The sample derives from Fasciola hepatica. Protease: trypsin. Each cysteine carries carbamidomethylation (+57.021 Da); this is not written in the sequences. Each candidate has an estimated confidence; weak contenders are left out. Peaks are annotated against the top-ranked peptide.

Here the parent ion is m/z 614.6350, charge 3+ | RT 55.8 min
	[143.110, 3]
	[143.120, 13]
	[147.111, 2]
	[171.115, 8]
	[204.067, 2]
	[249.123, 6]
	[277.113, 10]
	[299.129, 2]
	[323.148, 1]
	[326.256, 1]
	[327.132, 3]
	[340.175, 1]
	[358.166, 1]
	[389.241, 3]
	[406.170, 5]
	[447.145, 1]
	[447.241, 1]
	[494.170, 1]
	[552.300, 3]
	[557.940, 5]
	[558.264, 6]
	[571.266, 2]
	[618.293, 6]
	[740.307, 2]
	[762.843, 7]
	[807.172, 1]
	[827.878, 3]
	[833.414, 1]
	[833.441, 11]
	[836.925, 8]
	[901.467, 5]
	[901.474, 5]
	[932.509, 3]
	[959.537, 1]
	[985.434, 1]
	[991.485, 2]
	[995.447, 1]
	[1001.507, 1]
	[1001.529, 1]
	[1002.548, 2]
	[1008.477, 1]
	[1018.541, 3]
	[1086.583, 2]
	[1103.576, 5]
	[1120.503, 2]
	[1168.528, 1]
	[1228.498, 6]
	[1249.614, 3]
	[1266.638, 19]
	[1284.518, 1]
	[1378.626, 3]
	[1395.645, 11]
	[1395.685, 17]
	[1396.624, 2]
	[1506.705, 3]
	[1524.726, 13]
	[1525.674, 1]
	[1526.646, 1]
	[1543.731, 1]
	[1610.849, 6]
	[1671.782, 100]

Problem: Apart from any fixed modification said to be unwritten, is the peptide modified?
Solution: Negative.

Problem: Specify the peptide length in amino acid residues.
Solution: 16 residues.

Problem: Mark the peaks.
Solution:
143.120 → a2
171.115 → b2
389.241 → y3
557.940 → y14^3
558.264 → b5-H2O
833.441 → y7
932.509 → y8
1103.576 → y10
1249.614 → y11-NH3
1266.638 → y11
1395.685 → y12
1506.705 → y13-H2O
1524.726 → y13
1671.782 → y14

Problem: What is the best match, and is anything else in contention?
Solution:
1) AVFEEYGNVSKNDIEK 99%